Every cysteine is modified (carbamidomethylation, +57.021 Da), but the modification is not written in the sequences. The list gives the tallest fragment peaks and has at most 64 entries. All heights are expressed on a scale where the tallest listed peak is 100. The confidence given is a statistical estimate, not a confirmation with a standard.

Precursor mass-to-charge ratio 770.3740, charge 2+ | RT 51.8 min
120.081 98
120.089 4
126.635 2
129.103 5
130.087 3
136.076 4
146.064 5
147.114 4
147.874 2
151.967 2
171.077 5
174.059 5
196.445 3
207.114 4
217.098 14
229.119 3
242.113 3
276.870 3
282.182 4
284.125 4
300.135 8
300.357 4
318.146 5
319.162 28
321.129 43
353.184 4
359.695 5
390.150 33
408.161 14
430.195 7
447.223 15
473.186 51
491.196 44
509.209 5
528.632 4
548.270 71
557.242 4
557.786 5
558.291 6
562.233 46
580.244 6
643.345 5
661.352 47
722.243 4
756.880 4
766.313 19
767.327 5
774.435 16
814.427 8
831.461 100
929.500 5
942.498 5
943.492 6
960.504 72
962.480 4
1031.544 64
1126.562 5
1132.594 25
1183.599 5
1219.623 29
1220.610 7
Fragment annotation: [(147.114, "y1 +K"), (319.162, "y3 +GD"), (447.223, "y4 +Q"), (548.270, "y5 +T"), (661.352, "y6 +L"), (774.435, "y7 +L"), (831.461, "y8 +G"), (960.504, "y9 +E"), (1031.544, "y10 +A"), (1132.594, "y11 +T"), (1219.623, "y12 +S"), (174.059, "b1 +[Acetyl]-M"), (321.129, "b2 +F"), (408.161, "b3 +S"), (509.209, "b4 +T"), (580.244, "b5 +A"), (766.313, "b7 +EG"), (129.103, "y1-H2O"), (130.087, "y1-NH3"), (430.195, "y4-NH3"), (643.345, "y6-H2O"), (814.427, "y8-NH3"), (942.498, "y9-H2O"), (557.786, "y11-H2O++"), (558.291, "y11-NH3++"), (390.150, "b3-H2O"), (491.196, "b4-H2O"), (562.233, "b5-H2O"), (146.064, "a1"), (120.081, "imm F")]
Matches:
1. [Acetyl]-MFSTAEGLLTQGDK - almost certain, 99%
PTMs: acetylation on the N-terminus
Calculated mass: 1538.7287 Da
Mass error: +3.1 ppm
Intensity explained: 82%
Cleavages seen: 12 of 13
Source protein: 3-keto-steroid reductase/17-beta-hydroxysteroid dehydrogenase 7 (HSD17B7, P56937)
Stretches of unproven order: G12-D13

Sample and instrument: The origin of the sample is Homo sapiens. The fragmentation method was HCD.